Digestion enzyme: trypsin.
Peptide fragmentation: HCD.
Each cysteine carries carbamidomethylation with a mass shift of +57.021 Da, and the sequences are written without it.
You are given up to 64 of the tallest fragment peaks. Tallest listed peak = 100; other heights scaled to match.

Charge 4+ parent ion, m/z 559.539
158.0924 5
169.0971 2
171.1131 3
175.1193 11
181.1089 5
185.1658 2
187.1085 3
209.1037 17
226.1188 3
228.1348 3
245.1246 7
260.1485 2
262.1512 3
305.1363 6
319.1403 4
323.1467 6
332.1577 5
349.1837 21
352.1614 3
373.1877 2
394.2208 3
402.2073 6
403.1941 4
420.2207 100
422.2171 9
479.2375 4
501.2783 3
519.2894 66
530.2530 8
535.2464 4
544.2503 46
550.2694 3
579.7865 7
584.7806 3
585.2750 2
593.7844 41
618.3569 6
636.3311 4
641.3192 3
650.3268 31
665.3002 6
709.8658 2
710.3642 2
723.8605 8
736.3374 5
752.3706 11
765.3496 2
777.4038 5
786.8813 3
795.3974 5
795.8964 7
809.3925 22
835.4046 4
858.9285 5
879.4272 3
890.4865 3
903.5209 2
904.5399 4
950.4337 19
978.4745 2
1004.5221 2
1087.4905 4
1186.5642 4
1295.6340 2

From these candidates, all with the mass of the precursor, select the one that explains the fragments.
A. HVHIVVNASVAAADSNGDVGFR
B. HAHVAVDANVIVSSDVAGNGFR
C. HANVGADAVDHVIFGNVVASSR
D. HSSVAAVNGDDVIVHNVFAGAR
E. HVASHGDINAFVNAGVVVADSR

Answer: C
Number of matched b and y ions: 3 for A, 4 for B, 25 for C, 1 for D and 4 for E.

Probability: 0.99
Ions assigned: y1-NH3 at 158.0924 | internal-AV at 171.1131 | y1 at 175.1193 | a2 at 181.1089 | b2 at 209.1037 | internal-VGA at 228.1348 | y2-NH3 at 245.1246 | y5²⁺ at 260.1485 | y2 at 262.1512 | b3-H2O at 305.1363 | internal-FGN at 319.1403 | b3 at 323.1467 | y3-NH3 at 332.1577 | y3 at 349.1837 | internal-VDH at 352.1614 | a4 at 394.2208 | y4-H2O at 402.2073 | y4-NH3 at 403.1941 | y4 at 420.2207 | b4 at 422.2171 | b5 at 479.2375 | y5-H2O at 501.2783 | y5 at 519.2894 | b11-H2O²⁺ at 535.2464 | b11²⁺ at 544.2503 | b6 at 550.2694 | b12-H2O²⁺ at 584.7806 | b12-NH3²⁺ at 585.2750 | b12²⁺ at 593.7844 | y6 at 618.3569 | b13-H2O²⁺ at 641.3192 | b13²⁺ at 650.3268 | b7 at 665.3002 | b14²⁺ at 723.8605 | b8 at 736.3374 | b15²⁺ at 752.3706 | y15-NH3²⁺ at 777.4038 | b16²⁺ at 809.3925 | b9 at 835.4046 | b17²⁺ at 858.9285 | b10 at 950.4337 | b11 at 1087.4905 | b12 at 1186.5642